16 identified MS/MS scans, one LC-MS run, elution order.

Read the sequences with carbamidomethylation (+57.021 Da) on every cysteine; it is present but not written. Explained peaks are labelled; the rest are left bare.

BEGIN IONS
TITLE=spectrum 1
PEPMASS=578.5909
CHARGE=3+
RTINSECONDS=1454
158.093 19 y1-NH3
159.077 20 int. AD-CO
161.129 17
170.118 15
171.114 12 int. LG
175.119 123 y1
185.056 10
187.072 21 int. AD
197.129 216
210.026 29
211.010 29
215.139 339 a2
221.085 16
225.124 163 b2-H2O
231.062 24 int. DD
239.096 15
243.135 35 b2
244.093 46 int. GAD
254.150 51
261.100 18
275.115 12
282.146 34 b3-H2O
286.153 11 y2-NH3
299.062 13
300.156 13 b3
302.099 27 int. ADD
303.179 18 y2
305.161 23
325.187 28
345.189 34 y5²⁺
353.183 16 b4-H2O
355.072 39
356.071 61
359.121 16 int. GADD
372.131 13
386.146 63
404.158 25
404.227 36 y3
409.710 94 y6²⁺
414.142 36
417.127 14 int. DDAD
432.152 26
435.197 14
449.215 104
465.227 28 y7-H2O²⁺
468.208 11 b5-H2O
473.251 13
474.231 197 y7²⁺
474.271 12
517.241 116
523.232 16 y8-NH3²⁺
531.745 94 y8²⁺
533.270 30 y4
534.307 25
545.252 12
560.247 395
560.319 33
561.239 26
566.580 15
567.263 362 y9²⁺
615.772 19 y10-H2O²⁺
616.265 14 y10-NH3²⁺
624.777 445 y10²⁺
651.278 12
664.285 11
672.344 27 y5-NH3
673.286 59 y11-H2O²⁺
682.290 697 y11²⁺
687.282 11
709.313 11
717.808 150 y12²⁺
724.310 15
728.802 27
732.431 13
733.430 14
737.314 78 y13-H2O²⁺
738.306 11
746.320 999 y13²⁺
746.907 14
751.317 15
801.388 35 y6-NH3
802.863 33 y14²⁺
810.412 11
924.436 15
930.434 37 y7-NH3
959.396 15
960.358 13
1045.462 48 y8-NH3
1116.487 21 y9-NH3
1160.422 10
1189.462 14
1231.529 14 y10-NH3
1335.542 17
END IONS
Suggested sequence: ELGADDADEERETQR [almost certain, 99%]

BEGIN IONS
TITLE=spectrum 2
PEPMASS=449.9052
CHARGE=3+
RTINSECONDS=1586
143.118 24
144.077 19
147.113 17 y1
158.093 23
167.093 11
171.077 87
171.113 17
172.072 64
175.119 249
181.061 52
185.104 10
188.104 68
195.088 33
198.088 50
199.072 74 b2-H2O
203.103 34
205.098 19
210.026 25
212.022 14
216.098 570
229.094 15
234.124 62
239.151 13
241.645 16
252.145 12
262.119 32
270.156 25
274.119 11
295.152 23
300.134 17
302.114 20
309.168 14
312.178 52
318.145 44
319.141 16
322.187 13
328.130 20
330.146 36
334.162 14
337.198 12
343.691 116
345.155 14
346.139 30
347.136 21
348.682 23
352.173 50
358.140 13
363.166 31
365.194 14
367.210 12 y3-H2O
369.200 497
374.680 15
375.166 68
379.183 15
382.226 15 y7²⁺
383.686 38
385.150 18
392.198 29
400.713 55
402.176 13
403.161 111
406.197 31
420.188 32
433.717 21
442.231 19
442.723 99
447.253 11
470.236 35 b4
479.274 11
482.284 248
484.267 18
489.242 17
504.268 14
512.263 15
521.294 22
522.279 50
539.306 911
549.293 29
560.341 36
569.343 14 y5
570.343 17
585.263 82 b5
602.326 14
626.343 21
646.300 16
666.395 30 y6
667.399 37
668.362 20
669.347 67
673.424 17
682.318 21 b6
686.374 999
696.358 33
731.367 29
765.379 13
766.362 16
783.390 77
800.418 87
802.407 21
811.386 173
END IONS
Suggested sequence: DTRPDPPALHTK [highly likely, 90%]

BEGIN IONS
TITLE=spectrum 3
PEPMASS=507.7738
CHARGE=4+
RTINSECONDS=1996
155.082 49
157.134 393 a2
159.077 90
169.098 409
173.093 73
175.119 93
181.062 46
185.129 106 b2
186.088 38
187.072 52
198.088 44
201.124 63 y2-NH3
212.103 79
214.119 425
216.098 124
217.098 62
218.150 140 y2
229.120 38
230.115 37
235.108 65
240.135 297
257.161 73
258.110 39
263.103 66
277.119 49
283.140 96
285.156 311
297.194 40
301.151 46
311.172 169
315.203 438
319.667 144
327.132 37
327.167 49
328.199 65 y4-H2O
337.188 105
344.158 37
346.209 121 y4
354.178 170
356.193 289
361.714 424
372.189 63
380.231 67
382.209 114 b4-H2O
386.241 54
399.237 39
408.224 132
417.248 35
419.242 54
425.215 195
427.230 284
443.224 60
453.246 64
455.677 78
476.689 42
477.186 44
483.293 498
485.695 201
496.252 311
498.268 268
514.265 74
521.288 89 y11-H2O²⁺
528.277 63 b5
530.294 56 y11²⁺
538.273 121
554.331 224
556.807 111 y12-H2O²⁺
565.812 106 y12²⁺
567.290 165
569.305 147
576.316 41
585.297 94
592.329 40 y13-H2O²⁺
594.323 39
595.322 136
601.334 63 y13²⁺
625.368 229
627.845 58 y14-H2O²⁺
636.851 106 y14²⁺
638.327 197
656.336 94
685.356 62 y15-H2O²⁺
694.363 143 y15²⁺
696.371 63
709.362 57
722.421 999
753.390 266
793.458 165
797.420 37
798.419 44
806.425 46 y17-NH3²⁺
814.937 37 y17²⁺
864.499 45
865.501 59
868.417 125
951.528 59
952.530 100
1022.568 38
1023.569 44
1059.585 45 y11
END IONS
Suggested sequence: AISQQLDAAAGAKKEAEGAAK [almost certain, 98%]

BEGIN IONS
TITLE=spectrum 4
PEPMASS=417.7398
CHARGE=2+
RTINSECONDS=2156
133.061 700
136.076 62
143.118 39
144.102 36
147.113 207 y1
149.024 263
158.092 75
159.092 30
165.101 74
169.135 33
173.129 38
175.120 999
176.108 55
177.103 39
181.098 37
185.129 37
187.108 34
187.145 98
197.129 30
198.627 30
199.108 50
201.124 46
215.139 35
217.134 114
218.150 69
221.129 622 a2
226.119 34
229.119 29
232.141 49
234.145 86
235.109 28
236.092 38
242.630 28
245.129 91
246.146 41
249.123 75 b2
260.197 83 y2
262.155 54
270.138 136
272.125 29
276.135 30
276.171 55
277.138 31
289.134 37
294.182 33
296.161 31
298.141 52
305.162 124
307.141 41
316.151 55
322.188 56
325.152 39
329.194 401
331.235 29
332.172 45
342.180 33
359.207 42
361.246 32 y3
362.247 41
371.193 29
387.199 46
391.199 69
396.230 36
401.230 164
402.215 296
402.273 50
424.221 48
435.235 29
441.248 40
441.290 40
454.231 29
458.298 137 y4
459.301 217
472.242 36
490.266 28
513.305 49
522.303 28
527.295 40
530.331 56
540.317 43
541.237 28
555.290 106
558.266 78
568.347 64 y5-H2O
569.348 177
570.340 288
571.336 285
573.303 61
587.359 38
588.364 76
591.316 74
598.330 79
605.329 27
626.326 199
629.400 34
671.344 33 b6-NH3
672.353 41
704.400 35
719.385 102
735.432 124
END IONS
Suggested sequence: TFQPTIK [highly likely, 90%]

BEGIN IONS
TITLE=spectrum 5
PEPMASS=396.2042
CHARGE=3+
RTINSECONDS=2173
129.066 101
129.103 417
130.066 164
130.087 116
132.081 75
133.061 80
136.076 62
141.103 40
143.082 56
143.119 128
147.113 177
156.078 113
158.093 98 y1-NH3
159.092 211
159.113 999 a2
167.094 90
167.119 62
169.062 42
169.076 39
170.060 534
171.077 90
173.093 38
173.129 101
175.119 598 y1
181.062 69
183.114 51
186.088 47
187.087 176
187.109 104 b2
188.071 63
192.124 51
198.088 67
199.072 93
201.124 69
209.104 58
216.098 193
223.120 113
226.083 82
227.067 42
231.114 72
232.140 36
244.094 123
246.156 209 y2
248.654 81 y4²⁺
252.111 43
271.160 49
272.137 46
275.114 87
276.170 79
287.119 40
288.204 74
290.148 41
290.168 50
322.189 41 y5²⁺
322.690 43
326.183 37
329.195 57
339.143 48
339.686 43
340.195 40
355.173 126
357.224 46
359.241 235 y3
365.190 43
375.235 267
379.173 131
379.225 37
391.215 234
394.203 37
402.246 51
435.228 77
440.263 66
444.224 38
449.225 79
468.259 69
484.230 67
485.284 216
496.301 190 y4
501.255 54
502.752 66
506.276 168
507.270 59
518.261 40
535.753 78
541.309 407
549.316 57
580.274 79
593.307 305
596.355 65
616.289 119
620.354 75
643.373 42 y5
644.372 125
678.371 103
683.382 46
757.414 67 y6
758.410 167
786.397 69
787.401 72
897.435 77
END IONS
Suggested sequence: SVNENFHIAR [almost certain, 99%]

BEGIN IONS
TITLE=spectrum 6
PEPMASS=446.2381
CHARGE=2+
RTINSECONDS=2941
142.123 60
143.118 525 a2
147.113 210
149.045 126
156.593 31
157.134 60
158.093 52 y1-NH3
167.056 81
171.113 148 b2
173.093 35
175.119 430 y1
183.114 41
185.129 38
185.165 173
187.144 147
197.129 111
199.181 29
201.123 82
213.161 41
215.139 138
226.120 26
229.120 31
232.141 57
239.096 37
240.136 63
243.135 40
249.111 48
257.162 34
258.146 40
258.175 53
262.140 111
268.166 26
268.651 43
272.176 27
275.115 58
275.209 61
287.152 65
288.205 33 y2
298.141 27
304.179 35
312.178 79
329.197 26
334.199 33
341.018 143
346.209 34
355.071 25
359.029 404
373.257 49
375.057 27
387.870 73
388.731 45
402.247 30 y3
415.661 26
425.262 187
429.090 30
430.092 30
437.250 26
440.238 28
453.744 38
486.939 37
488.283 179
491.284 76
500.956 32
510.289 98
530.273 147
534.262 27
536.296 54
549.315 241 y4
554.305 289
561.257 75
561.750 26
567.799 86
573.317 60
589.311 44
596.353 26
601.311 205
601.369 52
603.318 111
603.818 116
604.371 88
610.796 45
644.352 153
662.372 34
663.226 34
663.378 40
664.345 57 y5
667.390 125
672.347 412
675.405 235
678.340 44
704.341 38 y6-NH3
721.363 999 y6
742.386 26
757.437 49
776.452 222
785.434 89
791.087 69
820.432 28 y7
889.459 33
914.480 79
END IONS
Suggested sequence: AVGDFNLR [almost certain, 99%]
Likely also present: FRPEAALELHR/3 at m/z 446.91, with 304.179 b2, 312.178 y2, 425.262 y3, 530.273 b4, 554.305 y4, 601.311 b5, 667.390 y5, 672.347 b6, 785.434 b7, 914.480 b8

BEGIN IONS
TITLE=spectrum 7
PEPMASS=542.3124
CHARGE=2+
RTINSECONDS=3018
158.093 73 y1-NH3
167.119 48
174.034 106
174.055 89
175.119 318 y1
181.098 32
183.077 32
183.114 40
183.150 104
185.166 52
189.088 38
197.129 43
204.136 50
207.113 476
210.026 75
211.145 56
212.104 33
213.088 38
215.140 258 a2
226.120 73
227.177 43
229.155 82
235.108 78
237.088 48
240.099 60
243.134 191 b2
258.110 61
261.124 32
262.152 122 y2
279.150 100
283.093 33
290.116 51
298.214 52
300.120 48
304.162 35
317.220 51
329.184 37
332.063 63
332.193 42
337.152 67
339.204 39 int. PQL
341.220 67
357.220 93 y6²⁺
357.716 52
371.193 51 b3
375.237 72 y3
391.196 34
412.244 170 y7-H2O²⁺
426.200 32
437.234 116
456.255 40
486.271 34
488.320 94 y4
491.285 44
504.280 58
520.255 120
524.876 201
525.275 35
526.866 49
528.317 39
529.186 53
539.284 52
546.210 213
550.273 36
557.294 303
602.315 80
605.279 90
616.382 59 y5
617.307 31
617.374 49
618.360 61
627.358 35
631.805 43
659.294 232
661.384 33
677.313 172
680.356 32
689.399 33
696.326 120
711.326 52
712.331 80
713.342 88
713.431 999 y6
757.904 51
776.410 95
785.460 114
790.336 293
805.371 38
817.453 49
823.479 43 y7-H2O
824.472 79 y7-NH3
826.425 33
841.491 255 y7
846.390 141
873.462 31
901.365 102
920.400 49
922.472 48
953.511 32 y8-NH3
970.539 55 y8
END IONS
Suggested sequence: LEQPQLLSR [almost certain, 99%]

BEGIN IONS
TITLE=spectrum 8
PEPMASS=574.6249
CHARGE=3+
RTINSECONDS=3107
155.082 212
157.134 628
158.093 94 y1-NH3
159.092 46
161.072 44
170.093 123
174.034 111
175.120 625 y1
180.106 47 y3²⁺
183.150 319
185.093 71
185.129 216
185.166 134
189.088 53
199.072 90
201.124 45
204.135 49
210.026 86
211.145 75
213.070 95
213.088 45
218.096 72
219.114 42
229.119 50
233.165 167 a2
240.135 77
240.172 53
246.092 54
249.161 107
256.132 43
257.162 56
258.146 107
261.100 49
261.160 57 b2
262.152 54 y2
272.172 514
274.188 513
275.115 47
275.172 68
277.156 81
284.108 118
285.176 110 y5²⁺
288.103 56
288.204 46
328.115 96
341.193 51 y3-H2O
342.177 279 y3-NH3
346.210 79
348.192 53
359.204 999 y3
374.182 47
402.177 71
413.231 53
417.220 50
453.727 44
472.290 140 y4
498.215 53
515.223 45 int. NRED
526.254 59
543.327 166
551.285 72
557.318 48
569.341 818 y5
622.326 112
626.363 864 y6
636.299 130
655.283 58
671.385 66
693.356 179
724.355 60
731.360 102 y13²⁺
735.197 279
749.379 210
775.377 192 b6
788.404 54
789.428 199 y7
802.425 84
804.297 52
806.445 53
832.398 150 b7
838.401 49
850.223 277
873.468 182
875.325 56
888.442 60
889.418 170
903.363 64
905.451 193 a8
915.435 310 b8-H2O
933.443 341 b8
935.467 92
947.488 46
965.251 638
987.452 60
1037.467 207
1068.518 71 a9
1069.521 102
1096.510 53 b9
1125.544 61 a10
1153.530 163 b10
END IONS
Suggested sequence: FLNREDGTYGPIPSR [almost certain, 99%]

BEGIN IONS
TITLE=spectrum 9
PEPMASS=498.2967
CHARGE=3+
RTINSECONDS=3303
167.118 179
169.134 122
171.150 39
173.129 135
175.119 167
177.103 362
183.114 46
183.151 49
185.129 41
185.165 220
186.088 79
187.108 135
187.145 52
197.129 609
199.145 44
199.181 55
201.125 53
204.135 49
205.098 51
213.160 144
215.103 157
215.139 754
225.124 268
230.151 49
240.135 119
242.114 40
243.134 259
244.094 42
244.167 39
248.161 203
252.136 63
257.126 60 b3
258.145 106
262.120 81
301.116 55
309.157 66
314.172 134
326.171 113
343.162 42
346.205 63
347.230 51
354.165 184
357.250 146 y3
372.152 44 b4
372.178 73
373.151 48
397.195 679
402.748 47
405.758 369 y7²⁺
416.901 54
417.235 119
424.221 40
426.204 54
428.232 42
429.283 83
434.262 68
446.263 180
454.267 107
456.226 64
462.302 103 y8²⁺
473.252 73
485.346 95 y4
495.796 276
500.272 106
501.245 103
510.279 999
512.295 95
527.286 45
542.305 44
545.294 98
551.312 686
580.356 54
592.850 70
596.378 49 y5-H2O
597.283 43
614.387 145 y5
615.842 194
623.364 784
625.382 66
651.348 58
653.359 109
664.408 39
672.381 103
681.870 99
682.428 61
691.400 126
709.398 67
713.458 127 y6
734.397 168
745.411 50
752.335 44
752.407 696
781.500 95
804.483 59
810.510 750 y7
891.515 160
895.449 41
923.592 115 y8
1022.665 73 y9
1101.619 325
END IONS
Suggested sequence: AGQDVVLPVEKPIK [highly likely, 90%]

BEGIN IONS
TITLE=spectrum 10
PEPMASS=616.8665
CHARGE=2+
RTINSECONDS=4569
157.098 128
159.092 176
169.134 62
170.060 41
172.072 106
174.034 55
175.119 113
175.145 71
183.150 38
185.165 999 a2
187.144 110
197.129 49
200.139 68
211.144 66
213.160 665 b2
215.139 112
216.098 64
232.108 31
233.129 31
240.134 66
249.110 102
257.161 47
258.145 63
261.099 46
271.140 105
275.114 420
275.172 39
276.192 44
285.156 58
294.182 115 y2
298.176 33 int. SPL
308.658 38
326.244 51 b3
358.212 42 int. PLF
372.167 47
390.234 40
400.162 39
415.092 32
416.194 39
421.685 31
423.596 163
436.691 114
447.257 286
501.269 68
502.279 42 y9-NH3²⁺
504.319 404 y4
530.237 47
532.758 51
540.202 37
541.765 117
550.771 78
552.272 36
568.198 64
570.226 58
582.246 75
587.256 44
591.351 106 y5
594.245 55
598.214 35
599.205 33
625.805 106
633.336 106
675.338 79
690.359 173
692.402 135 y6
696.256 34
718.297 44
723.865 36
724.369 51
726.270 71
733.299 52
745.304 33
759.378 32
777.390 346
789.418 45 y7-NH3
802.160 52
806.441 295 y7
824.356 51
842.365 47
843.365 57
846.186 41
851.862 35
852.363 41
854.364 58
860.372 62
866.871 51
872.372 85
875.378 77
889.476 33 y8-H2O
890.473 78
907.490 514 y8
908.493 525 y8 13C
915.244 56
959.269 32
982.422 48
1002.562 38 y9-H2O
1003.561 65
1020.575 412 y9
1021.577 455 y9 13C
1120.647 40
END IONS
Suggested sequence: LVITNTSPLFK [almost certain, 99%]

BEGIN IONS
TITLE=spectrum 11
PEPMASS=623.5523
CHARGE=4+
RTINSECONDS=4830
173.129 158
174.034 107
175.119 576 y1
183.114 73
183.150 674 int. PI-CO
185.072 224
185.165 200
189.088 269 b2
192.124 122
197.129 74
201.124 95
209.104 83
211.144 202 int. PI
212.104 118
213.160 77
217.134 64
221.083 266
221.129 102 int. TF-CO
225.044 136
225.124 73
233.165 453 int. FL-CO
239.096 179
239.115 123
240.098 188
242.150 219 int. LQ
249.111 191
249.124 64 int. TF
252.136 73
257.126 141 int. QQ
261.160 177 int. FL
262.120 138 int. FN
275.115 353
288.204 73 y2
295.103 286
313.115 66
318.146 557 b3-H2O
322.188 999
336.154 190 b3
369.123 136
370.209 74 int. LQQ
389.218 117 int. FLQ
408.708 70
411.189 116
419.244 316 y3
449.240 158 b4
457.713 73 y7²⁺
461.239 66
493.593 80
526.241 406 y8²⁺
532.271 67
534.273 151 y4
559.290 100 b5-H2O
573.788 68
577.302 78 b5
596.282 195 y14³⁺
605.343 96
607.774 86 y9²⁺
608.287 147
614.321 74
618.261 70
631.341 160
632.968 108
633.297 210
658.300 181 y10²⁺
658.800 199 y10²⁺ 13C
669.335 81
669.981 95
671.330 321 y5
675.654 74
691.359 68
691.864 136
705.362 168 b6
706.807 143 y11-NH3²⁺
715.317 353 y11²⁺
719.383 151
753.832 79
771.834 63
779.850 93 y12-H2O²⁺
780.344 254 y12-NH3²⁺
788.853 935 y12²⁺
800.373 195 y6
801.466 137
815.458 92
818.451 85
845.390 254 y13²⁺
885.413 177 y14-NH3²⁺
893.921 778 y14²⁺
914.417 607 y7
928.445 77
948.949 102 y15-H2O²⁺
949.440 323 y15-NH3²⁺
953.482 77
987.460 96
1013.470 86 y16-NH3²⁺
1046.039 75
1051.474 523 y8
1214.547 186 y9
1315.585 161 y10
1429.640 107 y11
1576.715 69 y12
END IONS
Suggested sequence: STFLQQPIFNTYHNEHDMLR [almost certain, 99%]

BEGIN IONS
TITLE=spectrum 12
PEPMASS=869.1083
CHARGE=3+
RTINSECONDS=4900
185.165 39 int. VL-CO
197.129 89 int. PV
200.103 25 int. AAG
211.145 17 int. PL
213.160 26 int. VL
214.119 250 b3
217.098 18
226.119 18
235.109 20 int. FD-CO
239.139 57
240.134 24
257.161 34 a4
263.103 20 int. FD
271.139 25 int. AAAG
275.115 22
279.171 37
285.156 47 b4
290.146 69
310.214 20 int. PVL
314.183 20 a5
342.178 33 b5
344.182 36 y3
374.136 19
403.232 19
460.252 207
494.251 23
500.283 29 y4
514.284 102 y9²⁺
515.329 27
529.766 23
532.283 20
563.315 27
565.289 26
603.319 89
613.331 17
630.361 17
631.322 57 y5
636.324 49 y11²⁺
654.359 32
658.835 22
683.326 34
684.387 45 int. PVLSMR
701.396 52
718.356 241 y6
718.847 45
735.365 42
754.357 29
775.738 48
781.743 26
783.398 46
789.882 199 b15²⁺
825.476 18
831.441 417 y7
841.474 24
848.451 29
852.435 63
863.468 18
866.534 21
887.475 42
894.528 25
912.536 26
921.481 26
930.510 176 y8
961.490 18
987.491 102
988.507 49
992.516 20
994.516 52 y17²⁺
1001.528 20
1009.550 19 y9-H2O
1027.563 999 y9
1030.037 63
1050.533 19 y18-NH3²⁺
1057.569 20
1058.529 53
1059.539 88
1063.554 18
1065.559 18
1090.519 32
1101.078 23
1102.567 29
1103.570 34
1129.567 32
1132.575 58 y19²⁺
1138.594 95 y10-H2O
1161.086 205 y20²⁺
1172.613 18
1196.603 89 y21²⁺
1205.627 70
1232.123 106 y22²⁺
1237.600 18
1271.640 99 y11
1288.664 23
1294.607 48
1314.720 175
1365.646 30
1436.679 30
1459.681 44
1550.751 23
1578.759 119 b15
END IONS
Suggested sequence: AAAAGFEKGIDRFDEPVLSMRPLD [almost certain, 99%]

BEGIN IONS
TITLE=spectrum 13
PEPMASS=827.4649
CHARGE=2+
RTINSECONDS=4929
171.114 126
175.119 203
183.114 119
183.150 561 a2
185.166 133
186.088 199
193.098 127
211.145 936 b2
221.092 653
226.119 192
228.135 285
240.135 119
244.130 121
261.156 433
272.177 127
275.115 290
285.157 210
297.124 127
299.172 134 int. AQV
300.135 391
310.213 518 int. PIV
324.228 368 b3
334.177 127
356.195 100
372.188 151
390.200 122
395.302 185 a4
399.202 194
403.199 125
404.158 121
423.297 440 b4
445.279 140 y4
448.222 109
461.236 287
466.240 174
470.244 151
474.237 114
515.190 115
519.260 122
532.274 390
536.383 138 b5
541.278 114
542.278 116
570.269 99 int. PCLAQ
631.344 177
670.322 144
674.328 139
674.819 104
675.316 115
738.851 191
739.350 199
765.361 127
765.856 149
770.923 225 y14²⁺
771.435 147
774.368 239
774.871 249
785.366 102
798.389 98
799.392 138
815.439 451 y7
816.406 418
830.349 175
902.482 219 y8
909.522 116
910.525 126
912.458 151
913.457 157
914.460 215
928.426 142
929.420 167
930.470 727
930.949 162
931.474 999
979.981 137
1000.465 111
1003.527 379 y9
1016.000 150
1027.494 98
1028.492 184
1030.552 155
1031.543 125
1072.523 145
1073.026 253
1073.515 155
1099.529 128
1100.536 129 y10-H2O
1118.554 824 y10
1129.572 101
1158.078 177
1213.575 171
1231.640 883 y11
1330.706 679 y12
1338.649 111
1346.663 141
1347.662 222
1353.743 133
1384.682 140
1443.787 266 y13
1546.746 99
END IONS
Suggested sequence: IPIVIDTSPCLAQVK [almost certain, 99%]

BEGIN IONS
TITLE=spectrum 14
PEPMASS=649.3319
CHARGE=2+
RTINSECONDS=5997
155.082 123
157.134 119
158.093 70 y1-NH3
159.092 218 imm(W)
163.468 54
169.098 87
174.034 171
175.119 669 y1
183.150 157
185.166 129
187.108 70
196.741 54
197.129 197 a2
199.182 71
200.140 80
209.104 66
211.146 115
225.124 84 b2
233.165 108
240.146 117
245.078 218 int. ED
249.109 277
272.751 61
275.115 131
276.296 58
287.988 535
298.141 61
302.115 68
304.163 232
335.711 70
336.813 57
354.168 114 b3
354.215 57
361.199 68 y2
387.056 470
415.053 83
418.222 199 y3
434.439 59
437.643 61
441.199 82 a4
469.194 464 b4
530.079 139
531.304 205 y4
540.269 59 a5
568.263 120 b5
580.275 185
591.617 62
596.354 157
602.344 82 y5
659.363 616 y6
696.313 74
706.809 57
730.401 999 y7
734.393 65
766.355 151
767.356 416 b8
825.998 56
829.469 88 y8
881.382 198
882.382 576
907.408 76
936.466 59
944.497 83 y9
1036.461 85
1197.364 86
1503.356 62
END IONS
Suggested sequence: [Gln->pyro-Glu]-QLEDVAGALGWR [almost certain, 99%]

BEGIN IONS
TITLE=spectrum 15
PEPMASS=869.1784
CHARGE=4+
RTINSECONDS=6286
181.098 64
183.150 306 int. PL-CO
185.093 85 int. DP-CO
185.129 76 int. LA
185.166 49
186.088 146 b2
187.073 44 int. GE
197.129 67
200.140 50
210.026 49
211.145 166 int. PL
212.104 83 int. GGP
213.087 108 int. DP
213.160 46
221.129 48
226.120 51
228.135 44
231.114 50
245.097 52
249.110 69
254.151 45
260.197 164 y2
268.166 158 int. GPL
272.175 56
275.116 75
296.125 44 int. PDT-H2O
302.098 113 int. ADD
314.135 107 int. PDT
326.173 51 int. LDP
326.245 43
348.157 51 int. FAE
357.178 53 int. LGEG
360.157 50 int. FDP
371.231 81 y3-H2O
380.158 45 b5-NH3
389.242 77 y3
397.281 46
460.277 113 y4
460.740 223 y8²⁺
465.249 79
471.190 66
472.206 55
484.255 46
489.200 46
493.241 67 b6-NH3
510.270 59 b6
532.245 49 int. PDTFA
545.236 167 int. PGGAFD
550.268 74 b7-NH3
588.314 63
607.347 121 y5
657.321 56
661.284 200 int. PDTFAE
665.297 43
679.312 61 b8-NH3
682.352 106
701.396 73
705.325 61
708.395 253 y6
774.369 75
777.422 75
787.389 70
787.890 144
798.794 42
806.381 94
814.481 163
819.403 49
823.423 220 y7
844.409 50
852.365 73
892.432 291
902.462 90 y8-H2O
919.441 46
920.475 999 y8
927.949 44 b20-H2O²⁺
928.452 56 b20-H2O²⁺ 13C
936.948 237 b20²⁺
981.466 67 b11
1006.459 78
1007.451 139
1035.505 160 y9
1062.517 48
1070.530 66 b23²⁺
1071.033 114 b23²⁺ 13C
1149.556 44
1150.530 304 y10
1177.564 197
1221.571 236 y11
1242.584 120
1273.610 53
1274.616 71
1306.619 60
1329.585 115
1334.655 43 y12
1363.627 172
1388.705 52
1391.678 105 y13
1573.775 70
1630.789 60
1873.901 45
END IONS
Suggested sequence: ANGGPLGEGLDPLHPGGAFDPLGLADDPDTFAELK [highly likely, 90%]

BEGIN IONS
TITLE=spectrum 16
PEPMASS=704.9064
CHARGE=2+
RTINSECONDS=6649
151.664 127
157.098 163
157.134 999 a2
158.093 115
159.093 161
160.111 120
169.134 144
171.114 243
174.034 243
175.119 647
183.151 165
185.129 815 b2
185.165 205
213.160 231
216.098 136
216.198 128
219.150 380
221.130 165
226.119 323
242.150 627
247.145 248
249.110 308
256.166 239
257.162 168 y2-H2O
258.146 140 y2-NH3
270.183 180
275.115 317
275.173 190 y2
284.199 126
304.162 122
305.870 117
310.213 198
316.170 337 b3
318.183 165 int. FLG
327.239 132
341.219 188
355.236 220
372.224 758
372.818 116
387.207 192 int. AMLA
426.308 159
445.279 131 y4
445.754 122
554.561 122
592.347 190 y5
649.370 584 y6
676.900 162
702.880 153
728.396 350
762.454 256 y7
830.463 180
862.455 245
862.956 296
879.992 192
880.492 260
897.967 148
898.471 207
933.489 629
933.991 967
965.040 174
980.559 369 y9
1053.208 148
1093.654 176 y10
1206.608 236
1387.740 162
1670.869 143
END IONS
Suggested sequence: LAMLAFLGFVAQK [almost certain, 99%]

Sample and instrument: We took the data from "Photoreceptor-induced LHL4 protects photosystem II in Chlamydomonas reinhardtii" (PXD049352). The sample material stems from Chlamydomonas reinhardtii. Mildly lysed cells crosslinked with DMTMM, thylakoids purified and separated by BN-PAGE; LHL4 bands excised, re-crosslinked, in-gel digested; 180 min LC gradient, Orbitrap Exploris 480, stepped HCD, charge 3-8. Digestion enzyme: trypsin. Measurements were performed with Orbitrap Exploris 480 as the instrument.